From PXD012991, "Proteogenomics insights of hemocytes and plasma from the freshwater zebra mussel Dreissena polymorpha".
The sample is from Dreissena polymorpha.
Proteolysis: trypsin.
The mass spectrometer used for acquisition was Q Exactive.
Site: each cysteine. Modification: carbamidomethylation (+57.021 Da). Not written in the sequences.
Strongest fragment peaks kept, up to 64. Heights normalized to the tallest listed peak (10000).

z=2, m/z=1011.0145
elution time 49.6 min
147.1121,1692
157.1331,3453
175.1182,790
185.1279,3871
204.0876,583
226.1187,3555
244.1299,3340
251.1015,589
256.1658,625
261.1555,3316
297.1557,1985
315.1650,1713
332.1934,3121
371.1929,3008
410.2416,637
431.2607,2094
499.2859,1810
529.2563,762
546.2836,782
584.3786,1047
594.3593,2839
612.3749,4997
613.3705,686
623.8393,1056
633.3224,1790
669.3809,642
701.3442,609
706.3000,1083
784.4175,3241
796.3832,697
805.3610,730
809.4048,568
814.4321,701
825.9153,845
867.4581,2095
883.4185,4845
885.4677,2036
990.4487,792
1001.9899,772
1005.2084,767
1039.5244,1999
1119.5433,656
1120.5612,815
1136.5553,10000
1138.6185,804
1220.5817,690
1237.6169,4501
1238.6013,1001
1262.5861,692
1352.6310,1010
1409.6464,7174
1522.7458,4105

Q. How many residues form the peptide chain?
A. Number of residues: 20.

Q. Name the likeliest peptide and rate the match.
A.
- AIADKLGDTPGVSYSDVANK (prob. 0.99)

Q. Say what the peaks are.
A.
147.11  y1
261.16  y2
332.19  y3
431.26  y4
546.28  y5
633.32  y6
796.38  y7
883.42  y8
1136.56  y11
1237.62  y12
1352.63  y13
1409.65  y14
1522.75  y15
825.92  y16(2+)
185.13  b2
256.17  b3
371.19  b4
499.29  b5
612.37  b6
669.38  b7
784.42  b8
885.47  b9
1039.52  b11
1138.62  b12
244.13  y2-17
315.17  y3-17
529.26  y5-17
1119.54  y11-17
1220.58  y12-17
594.36  b6-18
867.46  b9-18
157.13  a2
584.38  a6
1001.99  precursor-18(2+)
251.10  SY internal

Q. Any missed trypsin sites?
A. Cleavage did not occur after K5; the total is 1.

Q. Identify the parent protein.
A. Vacuolar protein sorting-associated protein 16 homolog (DPMN_074824, A0A9D3YFQ0), residues 491 to 510; the same sequence is also encoded elsewhere (other genes: 1).